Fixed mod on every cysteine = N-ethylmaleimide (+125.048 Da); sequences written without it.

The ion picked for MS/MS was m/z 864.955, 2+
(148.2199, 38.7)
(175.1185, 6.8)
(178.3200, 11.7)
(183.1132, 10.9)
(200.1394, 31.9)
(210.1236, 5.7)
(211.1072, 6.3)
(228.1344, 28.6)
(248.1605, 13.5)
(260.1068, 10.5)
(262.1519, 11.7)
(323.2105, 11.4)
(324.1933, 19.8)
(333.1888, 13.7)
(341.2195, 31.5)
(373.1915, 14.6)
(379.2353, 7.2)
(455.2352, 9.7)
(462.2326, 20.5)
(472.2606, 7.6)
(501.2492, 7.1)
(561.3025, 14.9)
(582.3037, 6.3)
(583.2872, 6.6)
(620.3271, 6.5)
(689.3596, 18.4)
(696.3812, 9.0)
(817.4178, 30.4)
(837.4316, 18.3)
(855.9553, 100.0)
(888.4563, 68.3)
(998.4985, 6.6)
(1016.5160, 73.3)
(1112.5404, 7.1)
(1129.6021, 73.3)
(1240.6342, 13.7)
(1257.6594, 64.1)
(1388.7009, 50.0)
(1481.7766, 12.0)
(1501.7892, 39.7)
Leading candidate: QVLMQLQAQQVEASR - near certain
PTMs: none
Theoretical neutral mass: 1727.8989 Da
Intensity explained: 87%
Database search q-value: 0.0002
Observed mass: 1727.895 Da
Annotated peaks: 175.1185: y1; 262.1519: y2; 333.1888: y3; 462.2326: y4; 561.3025: y5; 689.3596: y6; 817.4178: y7; 888.4563: y8; 1016.5160: y9; 1129.6021: y10; 1257.6594: y11; 1388.7009: y12; 1501.7892: y13; 228.1344: b2; 341.2195: b3; 472.2606: b4; 998.4985: y9-H2O; 1240.6342: y11-NH3; 620.3271: y11-H2O(2+); 210.1236: b2-H2O; 211.1072: b2-NH3; 323.2105: b3-H2O; 324.1933: b3-NH3; 455.2352: b4-NH3; 582.3037: b5-H2O; 583.2872: b5-NH3; 696.3812: b6-NH3; 200.1394: a2; 855.9553: parent-H2O(2+); 260.1068: internal-MQ; 373.1915: internal-LMQ; 501.2492: internal-MQLQ

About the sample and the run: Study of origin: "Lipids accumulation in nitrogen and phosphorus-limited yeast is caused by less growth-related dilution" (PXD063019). Species listed for the study: Yarrowia lipolytica and Rhodotorula toruloides. Recorded for this sample: strain: IFO0880; material: cells; method: label-free data-dependent acquisition, Orbitrap Fusion Lumos. Digestion was done with trypsin. The peptide ions were fragmented by HCD.